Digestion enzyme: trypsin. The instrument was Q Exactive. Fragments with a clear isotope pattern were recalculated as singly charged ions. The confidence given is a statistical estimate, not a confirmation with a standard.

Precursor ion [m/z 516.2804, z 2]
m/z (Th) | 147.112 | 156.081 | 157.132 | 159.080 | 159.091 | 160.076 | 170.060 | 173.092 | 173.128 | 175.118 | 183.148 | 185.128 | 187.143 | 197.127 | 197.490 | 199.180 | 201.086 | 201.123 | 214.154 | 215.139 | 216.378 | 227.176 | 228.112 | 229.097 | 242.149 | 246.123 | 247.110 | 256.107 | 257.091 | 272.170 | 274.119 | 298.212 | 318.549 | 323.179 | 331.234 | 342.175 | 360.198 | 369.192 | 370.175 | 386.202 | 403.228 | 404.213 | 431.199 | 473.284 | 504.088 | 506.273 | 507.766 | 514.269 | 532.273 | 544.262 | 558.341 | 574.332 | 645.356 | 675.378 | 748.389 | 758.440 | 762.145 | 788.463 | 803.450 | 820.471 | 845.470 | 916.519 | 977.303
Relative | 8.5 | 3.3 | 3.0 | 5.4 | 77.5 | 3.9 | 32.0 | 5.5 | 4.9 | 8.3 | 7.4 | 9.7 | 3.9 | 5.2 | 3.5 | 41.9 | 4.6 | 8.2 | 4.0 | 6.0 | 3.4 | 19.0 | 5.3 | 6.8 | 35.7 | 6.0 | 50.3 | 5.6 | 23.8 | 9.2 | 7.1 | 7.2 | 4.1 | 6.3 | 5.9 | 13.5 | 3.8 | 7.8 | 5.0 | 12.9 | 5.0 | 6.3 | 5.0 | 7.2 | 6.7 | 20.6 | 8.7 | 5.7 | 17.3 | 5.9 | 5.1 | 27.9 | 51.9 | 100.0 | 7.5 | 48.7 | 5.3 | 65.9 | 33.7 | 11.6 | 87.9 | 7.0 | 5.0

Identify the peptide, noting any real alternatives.
* WSLIERDL, 99%

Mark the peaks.
imm(W) = 159.091, a2 = 246.123, b2-H2O = 256.107, b2 = 274.119, y5^2+ = 323.179, b3-H2O = 369.192, y3-NH3 = 386.202, y3 = 403.228, precursor-NH3^2+ = 507.766, y4-H2O = 514.269, y4 = 532.273, y5 = 645.356, y6 = 758.440, y7 = 845.470

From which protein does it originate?
Nucleolar pre-ribosomal-associated protein 1 (URB1, O60287), residues 1985 to 1992.